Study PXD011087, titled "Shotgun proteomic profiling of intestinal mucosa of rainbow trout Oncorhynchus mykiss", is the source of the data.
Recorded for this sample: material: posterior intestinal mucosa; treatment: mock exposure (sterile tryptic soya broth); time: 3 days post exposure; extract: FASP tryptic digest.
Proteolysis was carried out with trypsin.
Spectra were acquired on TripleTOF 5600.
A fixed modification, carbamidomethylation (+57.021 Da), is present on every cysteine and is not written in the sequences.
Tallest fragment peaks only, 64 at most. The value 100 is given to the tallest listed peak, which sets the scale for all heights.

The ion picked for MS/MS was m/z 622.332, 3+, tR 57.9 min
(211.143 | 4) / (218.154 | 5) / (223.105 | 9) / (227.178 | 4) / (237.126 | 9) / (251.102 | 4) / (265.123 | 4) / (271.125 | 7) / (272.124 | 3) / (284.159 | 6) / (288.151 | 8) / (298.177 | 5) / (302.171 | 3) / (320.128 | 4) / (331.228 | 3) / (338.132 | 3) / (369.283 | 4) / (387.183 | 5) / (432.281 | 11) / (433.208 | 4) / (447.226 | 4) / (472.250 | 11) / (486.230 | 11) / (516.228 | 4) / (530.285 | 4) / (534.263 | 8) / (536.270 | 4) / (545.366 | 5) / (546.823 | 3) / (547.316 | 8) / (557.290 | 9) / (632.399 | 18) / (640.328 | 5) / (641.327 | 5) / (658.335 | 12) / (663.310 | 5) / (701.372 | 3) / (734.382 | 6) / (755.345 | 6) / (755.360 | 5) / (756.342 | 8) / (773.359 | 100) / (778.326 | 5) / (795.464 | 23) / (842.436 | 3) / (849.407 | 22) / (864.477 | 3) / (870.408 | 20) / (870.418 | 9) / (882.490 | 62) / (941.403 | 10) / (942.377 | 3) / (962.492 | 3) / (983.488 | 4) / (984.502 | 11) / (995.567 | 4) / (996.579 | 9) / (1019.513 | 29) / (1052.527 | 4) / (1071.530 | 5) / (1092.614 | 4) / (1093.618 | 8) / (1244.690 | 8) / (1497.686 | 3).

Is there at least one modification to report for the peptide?
No, none.

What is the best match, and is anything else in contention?
1. MRPTATDPLSYSITIAK - 99%

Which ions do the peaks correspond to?
PL internal = 211.143, y2 = 218.154, SY internal = 251.102, b2-NH3 = 271.125, SIT-H2O internal = 284.159, b2 = 288.151, PLS internal = 298.177, SIT internal = 302.171, y3 = 331.228, SYS internal = 338.132, b7^2+ = 387.183, y4 = 432.281, y5 = 545.366, y10^2+ = 546.823, b5 = 557.290, y6 = 632.399, b6-H2O = 640.328, b6 = 658.335, b7-H2O = 755.345, b7-NH3 = 756.342, b7 = 773.359, y7 = 795.464, y8-H2O = 864.477, b8 = 870.418, y8 = 882.490, b9 = 983.488, y9 = 995.567, b10-H2O = 1052.527, y10 = 1092.614

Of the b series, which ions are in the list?
b2, b5, b6, b7, b8 and b9.

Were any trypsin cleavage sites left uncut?
Missed cleavages: none.

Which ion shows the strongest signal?
The peak at m/z 773.359 is b7: the first 7 residues (MRPTATD), charge 1+.